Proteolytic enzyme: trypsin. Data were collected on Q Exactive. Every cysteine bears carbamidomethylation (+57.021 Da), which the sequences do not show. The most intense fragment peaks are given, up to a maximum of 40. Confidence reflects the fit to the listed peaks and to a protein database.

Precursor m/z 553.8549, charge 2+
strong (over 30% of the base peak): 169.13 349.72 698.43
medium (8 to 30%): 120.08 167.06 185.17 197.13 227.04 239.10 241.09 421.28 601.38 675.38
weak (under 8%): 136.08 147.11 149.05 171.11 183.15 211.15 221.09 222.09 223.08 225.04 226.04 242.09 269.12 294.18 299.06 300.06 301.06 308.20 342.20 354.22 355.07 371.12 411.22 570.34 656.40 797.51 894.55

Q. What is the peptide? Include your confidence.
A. LVPVPPLIMK [0.98]

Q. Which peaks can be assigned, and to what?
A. y1 = 147.11, internal VP-CO = 169.13, internal PL-CO = 183.15, a2 = 185.17, internal VP = 197.13, internal PL = 211.15, internal PVP = 294.18, internal PPL = 308.20, y6^2 = 349.72, internal PPLI = 421.28, y5 = 601.38, y6 = 698.43, y8 = 894.55

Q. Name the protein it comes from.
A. Epimerase/dehydratase family protein, hypothetical (BruAb1_0732, Q57E28), residues 230 to 239.

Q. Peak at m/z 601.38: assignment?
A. The peak at m/z 601.38 is y5: the last 5 residues (PLIMK), charge 1+.

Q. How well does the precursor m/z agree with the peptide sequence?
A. m/z (calc) = 553.8539; error = +1.7 ppm.

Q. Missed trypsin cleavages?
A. Zero missed sites.